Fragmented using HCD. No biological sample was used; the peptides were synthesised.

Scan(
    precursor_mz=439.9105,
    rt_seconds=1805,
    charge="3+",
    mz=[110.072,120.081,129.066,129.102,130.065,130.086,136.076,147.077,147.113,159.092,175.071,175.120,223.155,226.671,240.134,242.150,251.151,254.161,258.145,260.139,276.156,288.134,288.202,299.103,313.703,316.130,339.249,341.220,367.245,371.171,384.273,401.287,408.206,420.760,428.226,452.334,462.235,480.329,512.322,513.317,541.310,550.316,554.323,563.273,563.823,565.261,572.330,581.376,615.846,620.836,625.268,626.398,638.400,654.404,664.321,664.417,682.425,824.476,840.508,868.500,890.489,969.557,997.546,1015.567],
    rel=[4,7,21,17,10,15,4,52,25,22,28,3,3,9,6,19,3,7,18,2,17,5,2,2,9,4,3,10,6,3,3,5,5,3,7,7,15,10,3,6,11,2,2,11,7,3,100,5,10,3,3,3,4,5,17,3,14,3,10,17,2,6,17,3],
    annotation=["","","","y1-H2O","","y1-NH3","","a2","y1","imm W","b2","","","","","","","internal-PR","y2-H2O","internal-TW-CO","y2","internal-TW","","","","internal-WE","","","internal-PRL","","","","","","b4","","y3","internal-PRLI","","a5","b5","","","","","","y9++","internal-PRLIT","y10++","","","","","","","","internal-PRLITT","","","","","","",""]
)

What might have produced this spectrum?
SSPRLITTWEK
Probability correct: 99%
Other possibilities: none in contention

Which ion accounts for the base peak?
The ion y9++ gives the peak at m/z 572.330; it corresponds to the last 9 residues (PRLITTWEK), charge 2+.

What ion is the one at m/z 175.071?
For m/z 175.071, the assignment is b2: the first 2 residues (SS), charge 1+.

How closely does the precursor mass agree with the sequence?
Calculated m/z: 439.9102; error: +0.6 ppm.

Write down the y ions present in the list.
y1, y2, y3, y9 and y10.